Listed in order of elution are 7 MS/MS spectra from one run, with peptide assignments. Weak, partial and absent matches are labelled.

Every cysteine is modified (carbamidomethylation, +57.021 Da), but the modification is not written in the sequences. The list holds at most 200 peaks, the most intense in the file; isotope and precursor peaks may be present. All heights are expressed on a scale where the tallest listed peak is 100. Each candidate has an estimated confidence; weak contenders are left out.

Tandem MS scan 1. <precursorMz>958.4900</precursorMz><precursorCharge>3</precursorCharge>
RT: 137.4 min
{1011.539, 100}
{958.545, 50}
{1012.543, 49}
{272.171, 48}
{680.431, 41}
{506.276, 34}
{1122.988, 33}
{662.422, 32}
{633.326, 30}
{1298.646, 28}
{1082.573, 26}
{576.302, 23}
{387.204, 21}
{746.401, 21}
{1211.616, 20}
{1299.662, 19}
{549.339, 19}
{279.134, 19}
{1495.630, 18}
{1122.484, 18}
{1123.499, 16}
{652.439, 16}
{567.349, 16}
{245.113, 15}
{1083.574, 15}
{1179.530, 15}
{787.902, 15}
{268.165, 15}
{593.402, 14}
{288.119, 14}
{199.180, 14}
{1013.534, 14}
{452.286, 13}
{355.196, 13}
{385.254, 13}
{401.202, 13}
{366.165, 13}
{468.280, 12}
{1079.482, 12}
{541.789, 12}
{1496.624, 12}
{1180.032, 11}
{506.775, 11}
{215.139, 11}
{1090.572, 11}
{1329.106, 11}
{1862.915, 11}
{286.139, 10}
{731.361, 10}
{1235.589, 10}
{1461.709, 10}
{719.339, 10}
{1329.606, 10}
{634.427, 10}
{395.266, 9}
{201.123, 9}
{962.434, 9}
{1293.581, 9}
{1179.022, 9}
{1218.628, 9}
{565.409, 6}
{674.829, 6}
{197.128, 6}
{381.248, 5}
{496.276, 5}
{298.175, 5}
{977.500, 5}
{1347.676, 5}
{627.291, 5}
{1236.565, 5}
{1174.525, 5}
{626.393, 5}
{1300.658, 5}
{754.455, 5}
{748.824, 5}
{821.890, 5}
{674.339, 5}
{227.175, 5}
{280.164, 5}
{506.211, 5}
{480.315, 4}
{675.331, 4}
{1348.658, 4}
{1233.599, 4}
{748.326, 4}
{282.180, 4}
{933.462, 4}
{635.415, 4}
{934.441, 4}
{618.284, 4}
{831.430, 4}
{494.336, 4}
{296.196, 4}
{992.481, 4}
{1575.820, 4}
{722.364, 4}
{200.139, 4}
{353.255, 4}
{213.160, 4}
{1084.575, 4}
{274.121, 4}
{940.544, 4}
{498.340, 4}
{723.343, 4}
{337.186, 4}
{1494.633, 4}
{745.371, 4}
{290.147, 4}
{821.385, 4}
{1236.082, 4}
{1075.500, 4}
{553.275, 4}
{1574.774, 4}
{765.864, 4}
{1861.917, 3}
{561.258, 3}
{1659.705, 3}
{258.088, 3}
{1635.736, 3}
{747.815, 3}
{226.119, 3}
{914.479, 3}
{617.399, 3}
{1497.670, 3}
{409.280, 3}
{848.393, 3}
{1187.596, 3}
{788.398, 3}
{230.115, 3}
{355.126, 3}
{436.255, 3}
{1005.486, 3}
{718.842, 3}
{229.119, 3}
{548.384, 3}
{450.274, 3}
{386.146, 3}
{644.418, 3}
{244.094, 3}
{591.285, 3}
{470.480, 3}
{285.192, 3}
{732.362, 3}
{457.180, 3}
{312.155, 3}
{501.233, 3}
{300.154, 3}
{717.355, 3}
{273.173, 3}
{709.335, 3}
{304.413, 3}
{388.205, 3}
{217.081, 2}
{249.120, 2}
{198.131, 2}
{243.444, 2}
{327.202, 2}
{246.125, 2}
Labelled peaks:
ion	m/z
y2+ +PR	272.17
y3+ +L	385.25
y4+ +L	498.34
y5+ +Q	626.39
y6+ +Q	754.46
y7+ +C	914.48
y8+ +P	1011.54
y8++	506.28
y9+ +A	1082.57
y9++	541.79
y10+ +E	1211.62
y11+ +S	1298.65
b2+ +II	227.18
b3+ +C	387.20
b8+	977.50
b9+ +L	1090.57
b10+ +Q	1218.63
b11+ +E	1347.68
b11++	674.34
b12+ +N	1461.71
b12++	731.36
b13+ +L	1574.77
b13++	787.90
b14++ +S	831.43
b16+ +EA	1861.92
b12-H2O++	722.36
b20-NH3++	1179.53
b21-H2O++	1235.59
a2+	199.18
SEA internal	288.12
PCQ internal	386.15
LSEA internal	401.20
QLLP internal	452.29
PNHEL internal	591.29
PCQQL internal	627.29
y2+ 13C	273.17
b3+ 13C	388.21
y8++ 13C	506.78
b13++ 13C	788.40
y8+ 13C	1012.54
y9+ 13C	1083.57
y9+ 13C2	1084.58
b20-NH3++ 13C	1180.03
b21-H2O++ 13C	1236.08
b16+ 13C	1862.92
Potential peptides:
#1 IICLPNHELQENLSEAPCQQLLPR as its M+1 isotope (confidence 90%)
Modified residues: only the fixed ones | Order taken from the database: L4-E8, P23-R24

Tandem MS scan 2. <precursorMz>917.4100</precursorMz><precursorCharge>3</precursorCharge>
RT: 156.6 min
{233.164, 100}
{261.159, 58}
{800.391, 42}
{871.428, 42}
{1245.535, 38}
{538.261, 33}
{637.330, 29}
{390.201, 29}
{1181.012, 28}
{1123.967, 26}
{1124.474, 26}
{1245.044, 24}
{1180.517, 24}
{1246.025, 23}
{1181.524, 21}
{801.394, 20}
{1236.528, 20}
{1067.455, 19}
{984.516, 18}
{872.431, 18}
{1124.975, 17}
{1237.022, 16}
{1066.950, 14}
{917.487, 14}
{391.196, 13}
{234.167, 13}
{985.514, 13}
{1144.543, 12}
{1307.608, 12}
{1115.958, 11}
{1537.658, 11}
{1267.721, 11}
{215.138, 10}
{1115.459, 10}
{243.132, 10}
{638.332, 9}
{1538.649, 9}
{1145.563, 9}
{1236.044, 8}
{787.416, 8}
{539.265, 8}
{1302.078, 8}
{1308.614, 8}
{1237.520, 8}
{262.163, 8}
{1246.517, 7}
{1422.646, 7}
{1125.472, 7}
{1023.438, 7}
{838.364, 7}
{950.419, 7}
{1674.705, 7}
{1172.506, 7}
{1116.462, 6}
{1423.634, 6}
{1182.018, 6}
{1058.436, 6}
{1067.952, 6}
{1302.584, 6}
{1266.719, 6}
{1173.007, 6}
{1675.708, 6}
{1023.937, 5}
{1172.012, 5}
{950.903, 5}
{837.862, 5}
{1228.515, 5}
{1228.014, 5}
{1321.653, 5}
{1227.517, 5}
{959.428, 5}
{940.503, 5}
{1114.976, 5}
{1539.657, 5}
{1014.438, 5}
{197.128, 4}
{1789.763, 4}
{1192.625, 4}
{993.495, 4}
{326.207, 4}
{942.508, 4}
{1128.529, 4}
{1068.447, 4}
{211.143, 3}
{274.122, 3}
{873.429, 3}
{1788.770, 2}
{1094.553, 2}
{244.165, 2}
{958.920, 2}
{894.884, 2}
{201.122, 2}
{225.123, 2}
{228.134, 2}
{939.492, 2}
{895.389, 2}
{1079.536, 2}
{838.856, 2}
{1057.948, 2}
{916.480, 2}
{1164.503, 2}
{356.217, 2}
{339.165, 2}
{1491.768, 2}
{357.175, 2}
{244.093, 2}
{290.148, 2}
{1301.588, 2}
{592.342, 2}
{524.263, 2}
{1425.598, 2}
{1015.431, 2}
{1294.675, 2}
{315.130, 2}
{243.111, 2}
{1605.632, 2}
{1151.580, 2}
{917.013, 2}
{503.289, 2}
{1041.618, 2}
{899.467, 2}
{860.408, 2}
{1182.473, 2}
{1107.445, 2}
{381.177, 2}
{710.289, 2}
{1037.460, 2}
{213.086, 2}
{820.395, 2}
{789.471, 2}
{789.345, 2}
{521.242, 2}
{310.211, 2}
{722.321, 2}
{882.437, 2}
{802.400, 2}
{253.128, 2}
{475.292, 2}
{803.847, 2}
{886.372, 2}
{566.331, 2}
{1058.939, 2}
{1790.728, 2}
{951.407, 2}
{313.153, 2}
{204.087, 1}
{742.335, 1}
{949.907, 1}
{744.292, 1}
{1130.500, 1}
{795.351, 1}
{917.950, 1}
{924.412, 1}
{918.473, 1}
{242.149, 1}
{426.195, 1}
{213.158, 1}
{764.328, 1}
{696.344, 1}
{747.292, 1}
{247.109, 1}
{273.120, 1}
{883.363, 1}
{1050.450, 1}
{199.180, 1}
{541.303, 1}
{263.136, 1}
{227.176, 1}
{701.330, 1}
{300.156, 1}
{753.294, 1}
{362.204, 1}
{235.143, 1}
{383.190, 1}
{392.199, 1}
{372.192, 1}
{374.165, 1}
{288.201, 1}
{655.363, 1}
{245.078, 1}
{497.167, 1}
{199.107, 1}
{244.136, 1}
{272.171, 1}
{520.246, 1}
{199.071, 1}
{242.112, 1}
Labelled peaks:
ion	m/z
y2+ +DR	290.15
y3+ +T	391.20
y4+ +F	538.26
y5+ +V	637.33
y6+ +Y	800.39
y7+ +A	871.43
y8+ +L	984.52
y9+ +C	1144.54
y10+ +Y	1307.61
y11+ +D	1422.65
y12+ +D	1537.66
y13+ +H	1674.71
y13++	837.86
y14+ +N	1788.77
y14++	894.88
y15++ +Q	958.92
y16++ +E	1023.44
y17++ +S	1066.95
y18++ +N	1123.97
y19++ +L	1180.52
y20++ +E	1245.04
y21++ +L	1301.59
b2+ +FL	261.16
b3+ +E	390.20
b4+ +L	503.29
b14++	883.36
y2-NH3+	273.12
y3-NH3+	374.17
y4-H2O+	520.25
y4-NH3+	521.24
y14-NH3++	886.37
y15-H2O++	949.91
y16-H2O++	1014.44
y17-H2O++	1057.95
y17-NH3++	1058.44
y18-H2O++	1114.98
y18-NH3++	1115.46
y19-NH3++	1172.01
y20-H2O++	1236.04
y20-NH3++	1236.53
b3-H2O+	372.19
b12-NH3+	1425.60
a2+	233.16
a3+	362.20
a4+	475.29
LE-CO internal	215.14
LE-H2O internal	225.12
LN internal	228.13
QN internal	243.11
LE internal	243.13
CL internal	274.12
ELN-H2O internal	339.17
LEL internal	356.22
ELN internal	357.18
a2+ 13C	234.17
LE internal 13C	244.14
b2+ 13C	262.16
y3+ 13C	392.20
y4+ 13C	539.27
y5+ 13C	638.33
y6+ 13C	801.39
y6+ 13C2	802.40
y13++ 13C	838.36
y7+ 13C	872.43
y7+ 13C2	873.43
y14++ 13C	895.39
y15++ 13C	959.43
y8+ 13C	985.51
y16++ 13C	1023.94
y17-NH3++ 13C	1058.94
y17++ 13C	1067.46
y17++ 13C2	1067.95
y17++ 13C3	1068.45
y18-NH3++ 13C	1115.96
y18-NH3++ 13C2	1116.46
y18++ 13C	1124.47
y18++ 13C2	1124.98
y18++ 13C3	1125.47
y19-NH3++ 13C	1172.51
y19-NH3++ 13C2	1173.01
y19++ 13C	1181.01
y19++ 13C2	1181.52
y19++ 13C3	1182.02
y20-NH3++ 13C	1237.02
y20-NH3++ 13C2	1237.52
y10+ 13C	1308.61
y12+ 13C	1538.65
y12+ 13C2	1539.66
y13+ 13C	1675.71
y14+ 13C	1789.76
Potential peptides:
#1 FLELNSEQNHDDYCLAYVFTDR as its M+1 isotope (confidence 90%)
Modified residues: only the fixed ones | Order taken from the database: D21-R22

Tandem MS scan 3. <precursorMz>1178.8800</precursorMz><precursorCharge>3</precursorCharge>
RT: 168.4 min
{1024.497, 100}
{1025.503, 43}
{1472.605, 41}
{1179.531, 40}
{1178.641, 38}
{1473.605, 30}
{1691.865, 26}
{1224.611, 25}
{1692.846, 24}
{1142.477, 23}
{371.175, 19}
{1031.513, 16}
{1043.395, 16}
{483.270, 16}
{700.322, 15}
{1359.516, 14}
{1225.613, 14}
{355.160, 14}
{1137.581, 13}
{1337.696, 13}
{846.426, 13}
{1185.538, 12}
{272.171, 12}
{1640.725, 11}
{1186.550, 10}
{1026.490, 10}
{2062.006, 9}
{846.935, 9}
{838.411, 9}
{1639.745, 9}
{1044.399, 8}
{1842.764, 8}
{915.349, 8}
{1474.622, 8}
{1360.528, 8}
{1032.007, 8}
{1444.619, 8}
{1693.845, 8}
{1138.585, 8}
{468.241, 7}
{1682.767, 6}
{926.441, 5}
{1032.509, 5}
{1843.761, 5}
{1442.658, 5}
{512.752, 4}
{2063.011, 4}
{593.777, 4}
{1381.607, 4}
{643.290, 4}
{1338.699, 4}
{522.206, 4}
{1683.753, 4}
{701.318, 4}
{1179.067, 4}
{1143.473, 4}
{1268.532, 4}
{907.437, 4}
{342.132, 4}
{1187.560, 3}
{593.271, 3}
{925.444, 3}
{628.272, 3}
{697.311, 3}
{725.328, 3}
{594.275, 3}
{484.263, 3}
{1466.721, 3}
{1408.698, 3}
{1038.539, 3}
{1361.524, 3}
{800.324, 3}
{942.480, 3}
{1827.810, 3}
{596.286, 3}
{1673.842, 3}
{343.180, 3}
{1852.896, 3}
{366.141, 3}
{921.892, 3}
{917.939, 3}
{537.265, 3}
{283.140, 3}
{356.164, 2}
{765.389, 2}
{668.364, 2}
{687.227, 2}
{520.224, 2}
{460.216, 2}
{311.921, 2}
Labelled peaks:
ion	m/z
y2+ +PR	272.17
y4+ +PN	483.27
y5+ +C	643.29
y6+ +G	700.32
y9+ +PNL	1024.50
y9++	512.75
y10+ +L	1137.58
y11+ +S	1224.61
y12+ +L	1337.70
y13+ +E	1466.72
y15+ +PQ	1691.87
y15++	846.43
y16++ +C	926.44
y18+ +PL	2062.01
y18++	1031.51
b5+	687.23
b6+ +I	800.32
b7+ +D	915.35
b9+ +GA	1043.40
b9++	522.21
b10+ +V	1142.48
b12+ +GC	1359.52
b13+ +I	1472.61
b15+ +PL	1682.77
b16+ +C	1842.76
b16++	921.89
y15-H2O+	1673.84
y16-NH3++	917.94
a13+	1444.62
PQE internal	355.16
CIP internal	371.18
PQEL internal	468.24
PLCPQ internal	596.29
PQELSL internal	668.36
PLCPQE internal	725.33
PQE internal 13C	356.16
y15++ 13C	846.94
y9+ 13C	1025.50
y18++ 13C	1032.01
y18++ 13C2	1032.51
b9+ 13C	1044.40
y10+ 13C	1138.59
b10+ 13C	1143.47
y11+ 13C	1225.61
y12+ 13C	1338.70
b12+ 13C	1360.53
b12+ 13C2	1361.52
b13+ 13C	1473.61
b16+ 13C	1843.76
y18+ 13C	2063.01
Potential peptides:
#1 HQCTCIDGAVGCIPLCPQELSLPNLGCPNPR as its M+1 isotope (confidence 90%)
Modified residues: only the fixed ones | Order taken from the database: H1-C5, G8-A9, G11-C12, P14-L15, P17-Q18, P23-L25, P28-N29, P30-R31

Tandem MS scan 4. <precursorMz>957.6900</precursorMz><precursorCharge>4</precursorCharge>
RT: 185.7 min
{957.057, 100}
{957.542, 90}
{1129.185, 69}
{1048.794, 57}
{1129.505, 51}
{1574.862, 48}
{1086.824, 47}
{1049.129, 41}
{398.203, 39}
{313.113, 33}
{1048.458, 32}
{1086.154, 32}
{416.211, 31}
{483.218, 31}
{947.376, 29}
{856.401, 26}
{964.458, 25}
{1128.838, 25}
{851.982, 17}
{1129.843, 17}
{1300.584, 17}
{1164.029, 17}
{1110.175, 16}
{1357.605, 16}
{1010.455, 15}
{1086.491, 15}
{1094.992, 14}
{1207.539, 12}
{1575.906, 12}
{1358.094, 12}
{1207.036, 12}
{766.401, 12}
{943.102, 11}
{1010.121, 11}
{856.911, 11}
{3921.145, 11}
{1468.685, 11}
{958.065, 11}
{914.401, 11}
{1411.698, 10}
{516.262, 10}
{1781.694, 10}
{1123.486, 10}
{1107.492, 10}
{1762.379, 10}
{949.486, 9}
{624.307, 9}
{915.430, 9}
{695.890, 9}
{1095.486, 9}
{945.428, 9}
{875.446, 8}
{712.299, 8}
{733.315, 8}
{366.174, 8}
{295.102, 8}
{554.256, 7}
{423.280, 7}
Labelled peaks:
ion	m/z
y6+	766.40
y8++ +HQ	516.26
y10++ +TD	624.31
y14++	856.40
y16++ +TN(+0.98)	964.46
y18++ +NF	1094.99
y20++ +SH	1207.04
y22++ +DW	1357.61
y23+++ +L	943.10
y25+++ +SN	1010.12
y26+++ +D	1048.46
y27+++ +I	1086.15
y29+++ +GA	1128.84
y9-NH3+	1129.51
b4-H2O+	313.11
b6-H2O+	483.22
b7-H2O+	554.26
y25+++ 13C	1010.46
y26+++ 13C	1048.79
y26+++ 13C2	1049.13
y27+++ 13C	1086.49
y27+++ 13C2	1086.82
y18++ 13C	1095.49
y20++ 13C	1207.54
Potential peptides:
#1 EGSGIGAIDSNLDWSHNFTN(+0.98)MLGYTDHQFTELTR (confidence 85%)
#2 EGSGIGAIDSNLDWSHN(+0.98)FTNMLGYTDHQFTELTR (confidence 5%)
The peaks do not settle the modification site.
Modified residues: deamidation on N20 | Order taken from the database: E1-I5, G6-A7, S10-N11, D13-W14, S15-H16, N17-F18, T19-N20, M21-Y24, T25-D26, H27-Q28, F29-R34

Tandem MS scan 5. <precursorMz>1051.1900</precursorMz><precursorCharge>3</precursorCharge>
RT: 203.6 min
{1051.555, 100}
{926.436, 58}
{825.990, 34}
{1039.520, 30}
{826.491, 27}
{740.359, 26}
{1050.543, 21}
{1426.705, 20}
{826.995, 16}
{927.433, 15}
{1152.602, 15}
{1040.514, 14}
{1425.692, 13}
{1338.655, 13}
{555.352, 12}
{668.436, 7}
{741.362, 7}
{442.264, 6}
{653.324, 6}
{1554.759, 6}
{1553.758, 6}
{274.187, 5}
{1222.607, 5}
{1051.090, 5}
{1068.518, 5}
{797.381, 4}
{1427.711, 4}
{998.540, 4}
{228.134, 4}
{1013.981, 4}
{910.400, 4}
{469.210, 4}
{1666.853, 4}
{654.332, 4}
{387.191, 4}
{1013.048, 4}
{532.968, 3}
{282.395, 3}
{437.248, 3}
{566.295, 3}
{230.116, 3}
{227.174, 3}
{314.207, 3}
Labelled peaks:
ion	m/z
y2+ +VR	274.19
y3+ +Y	437.25
y4+ +E	566.30
y5+ +S	653.32
y6+ +S	740.36
y7+ +W	926.44
y8+ +L	1039.52
y9+ +L	1152.60
y11+ +GE	1338.66
y12+ +S	1425.69
y13+ +Q	1553.76
y14+ +L	1666.85
y18++	1068.52
b3+ +TLV	314.21
b4+ +Q	442.26
b5+ +L	555.35
b6+ +L	668.44
b9-H2O+	998.54
LL internal	227.17
VQ internal	228.13
y5+ 13C	654.33
y6+ 13C	741.36
y7+ 13C	927.43
y12+ 13C	1426.71
y12+ 13C2	1427.71
y13+ 13C	1554.76
Potential peptides:
#1 TLVQLLTCSPQ(+0.98)DQLQSGELLWSSEYVR (confidence 50%)
#2 TLVQLLTCSPQDQ(+0.98)LQSGELLWSSEYVR (confidence 45%)
The peaks do not settle the modification site.

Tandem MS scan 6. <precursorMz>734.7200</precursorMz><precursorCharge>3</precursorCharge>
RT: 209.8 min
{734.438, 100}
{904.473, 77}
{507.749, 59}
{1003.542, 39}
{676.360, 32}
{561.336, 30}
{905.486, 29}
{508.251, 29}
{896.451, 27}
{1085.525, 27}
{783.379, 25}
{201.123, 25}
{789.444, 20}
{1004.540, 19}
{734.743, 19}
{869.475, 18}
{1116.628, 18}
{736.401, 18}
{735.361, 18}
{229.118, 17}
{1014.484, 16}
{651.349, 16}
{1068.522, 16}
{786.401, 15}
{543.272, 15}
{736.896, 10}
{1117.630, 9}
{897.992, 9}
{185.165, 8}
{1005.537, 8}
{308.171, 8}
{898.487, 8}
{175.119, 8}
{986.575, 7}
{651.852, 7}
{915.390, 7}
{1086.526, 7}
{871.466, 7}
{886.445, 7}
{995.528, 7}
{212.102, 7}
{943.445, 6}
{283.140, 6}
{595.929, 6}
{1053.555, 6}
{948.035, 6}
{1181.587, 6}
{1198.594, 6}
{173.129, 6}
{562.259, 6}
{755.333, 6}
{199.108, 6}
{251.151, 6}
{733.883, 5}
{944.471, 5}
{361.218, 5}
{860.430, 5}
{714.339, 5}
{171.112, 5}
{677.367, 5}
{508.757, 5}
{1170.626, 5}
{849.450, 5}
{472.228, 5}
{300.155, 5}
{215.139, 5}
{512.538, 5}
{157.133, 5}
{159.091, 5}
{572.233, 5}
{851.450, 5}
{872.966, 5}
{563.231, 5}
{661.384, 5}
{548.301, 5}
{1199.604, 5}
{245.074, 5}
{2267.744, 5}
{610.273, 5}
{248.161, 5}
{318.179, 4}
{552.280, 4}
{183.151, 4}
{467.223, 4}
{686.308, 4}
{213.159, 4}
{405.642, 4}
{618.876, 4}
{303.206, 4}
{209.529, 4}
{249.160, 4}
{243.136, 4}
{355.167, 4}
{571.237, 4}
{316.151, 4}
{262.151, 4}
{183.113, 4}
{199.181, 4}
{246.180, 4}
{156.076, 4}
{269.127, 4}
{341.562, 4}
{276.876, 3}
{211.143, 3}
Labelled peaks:
ion	m/z
y1+ +R	175.12
y2+ +S	262.15
y3+ +V	361.22
y5+ +SL	561.34
y6+ +D	676.36
y7+ +L	789.44
y8+ +D	904.47
y9+ +V	1003.54
y10+ +L	1116.63
b2+ +TP	199.11
b5+ +ESF	562.26
b9+	943.45
b10+ +A	1014.48
b11+ +A	1085.53
b12+ +L	1198.59
y11-NH3+	1170.63
b7-H2O+	714.34
b12-NH3+	1181.59
a2+	171.11
a3+	300.16
PNA internal	283.14
LDS internal	316.15
FLG internal	318.18
y6+ 13C	677.37
y9+ 13C	1004.54
y9+ 13C2	1005.54
b11+ 13C	1086.53
y10+ 13C	1117.63
b12+ 13C	1199.60
Potential peptides:
#1 TPESFLGPNAALVDLDSLVSR as its M+1 isotope (confidence 90%)
Modified residues: none | Order taken from the database: T1-P2, E3-F5, L6-N9, S17-L18

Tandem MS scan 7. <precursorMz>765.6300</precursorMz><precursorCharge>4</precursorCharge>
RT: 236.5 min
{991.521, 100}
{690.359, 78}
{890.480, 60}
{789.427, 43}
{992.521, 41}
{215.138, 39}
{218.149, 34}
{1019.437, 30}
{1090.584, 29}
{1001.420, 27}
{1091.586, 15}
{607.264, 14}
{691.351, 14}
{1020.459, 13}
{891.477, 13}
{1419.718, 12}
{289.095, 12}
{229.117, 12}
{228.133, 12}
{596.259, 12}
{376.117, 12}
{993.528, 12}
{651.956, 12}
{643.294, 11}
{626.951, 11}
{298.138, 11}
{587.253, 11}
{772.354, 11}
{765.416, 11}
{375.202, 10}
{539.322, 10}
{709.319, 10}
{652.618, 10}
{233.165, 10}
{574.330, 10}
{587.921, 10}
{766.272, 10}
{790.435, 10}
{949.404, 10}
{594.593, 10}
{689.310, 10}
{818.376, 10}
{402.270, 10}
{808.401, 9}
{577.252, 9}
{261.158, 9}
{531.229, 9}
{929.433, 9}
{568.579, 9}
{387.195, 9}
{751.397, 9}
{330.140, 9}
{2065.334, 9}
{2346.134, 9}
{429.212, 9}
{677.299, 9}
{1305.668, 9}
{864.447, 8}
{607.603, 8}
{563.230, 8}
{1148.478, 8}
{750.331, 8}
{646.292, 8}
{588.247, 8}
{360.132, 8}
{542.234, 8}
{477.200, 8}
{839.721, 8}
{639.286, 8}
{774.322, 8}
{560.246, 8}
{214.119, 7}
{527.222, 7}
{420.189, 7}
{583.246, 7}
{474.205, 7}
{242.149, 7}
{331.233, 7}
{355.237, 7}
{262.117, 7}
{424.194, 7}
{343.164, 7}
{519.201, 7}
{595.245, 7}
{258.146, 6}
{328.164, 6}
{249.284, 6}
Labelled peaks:
ion	m/z
y2+ +AK	218.15
y3+ +L	331.23
y4+ +A	402.27
y6+ +CQ	690.36
y7+ +V	789.43
y8+ +T	890.48
y9+ +T	991.52
y10+ +V	1090.58
y12+ +SQ	1305.67
y13+ +N	1419.72
b2+ +TL	215.14
b6+	689.31
b9+ +ENS	1019.44
y15-NH3++	808.40
y16-H2O++	864.45
b3-H2O+	328.16
b9-H2O+	1001.42
b10-H2O+	1148.48
NV internal	214.12
LN internal	228.13
VE internal	229.12
FL-CO internal	233.17
FL internal	261.16
CQ internal	289.10
NSQ internal	330.14
CQA internal	360.13
FLN internal	375.20
MED internal	376.12
y7+ 13C	790.44
y8+ 13C	891.48
y9+ 13C	992.52
y9+ 13C2	993.53
y10+ 13C	1091.59
Potential peptides:
#1 TLMEDVENSFFLNVNSQVTTVCQALAK as its M+1 isotope (confidence 90%)
Modified residues: only the fixed ones | Order taken from the database: T1-L2, M3-V6, E7-S9, F10-V14, S16-Q17, C22-Q23, A26-K27

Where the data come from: The sample derives from Homo sapiens. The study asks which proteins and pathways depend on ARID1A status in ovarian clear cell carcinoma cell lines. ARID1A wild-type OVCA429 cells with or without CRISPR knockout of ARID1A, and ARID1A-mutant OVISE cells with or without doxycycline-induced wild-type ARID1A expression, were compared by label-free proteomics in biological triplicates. Sample conditions: material: cultured cells; medium: RPMI 1640 with 10% fetal calf serum. Proteins were cut into peptides with trypsin. Acquired with HCD fragmentation.